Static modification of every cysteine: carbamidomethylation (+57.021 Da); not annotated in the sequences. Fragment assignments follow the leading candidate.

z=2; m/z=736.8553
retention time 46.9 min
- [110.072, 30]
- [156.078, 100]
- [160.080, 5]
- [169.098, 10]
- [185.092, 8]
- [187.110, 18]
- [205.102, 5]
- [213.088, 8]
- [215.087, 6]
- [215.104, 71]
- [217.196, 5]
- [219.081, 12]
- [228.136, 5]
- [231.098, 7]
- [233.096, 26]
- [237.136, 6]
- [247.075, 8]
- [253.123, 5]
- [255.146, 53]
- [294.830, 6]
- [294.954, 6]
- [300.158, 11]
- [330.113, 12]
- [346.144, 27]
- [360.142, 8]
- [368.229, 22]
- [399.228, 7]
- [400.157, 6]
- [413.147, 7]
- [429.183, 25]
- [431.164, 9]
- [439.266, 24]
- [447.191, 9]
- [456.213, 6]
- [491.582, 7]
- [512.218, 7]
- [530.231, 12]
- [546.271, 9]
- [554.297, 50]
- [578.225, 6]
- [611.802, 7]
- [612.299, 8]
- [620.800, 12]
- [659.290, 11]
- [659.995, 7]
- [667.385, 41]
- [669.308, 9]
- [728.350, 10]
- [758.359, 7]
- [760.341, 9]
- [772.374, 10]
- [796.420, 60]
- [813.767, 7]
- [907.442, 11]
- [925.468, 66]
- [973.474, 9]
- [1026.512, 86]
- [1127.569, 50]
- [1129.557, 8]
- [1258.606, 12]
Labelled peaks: immonium H at 110.072, y(1) at 156.078, a(2) at 187.110, internal MT-CO at 205.102, internal TE-H2O at 213.088, internal MT-H2O at 215.087, b(2) at 215.104, internal DM-CO at 219.081, internal TE at 231.098, internal MT at 233.096, y(2)-H2O at 237.136, internal DM at 247.075, y(2) at 255.146, internal IDA at 300.158, b(3) at 346.144, internal TEE at 360.142, y(3) at 368.229, internal DALV at 399.228, b(4)-H2O at 429.183, y(4) at 439.266, b(4) at 447.191, b(5)-H2O at 530.231, y(5) at 554.297, y(11)-H2O 2+ at 620.800, y(6) at 667.385, precursor-NH3 2+ at 728.350, y(7) at 796.420, y(8)-H2O at 907.442, y(8) at 925.468, y(9) at 1026.512, y(10) at 1127.569, y(11) at 1258.606
Call: VDMTTEEIDALVH
Certainty: 99%
Monoisotopic mass: 1471.6865 Da
Mass error: +6.5 ppm
Source protein: Methionine aminopeptidase 1D, mitochondrial (METAP1D, Q6UB28)
Species: Homo sapiens
Neutral mass: 1471.696 Da

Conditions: Sample origin: Homo sapiens. Fragmented using HCD.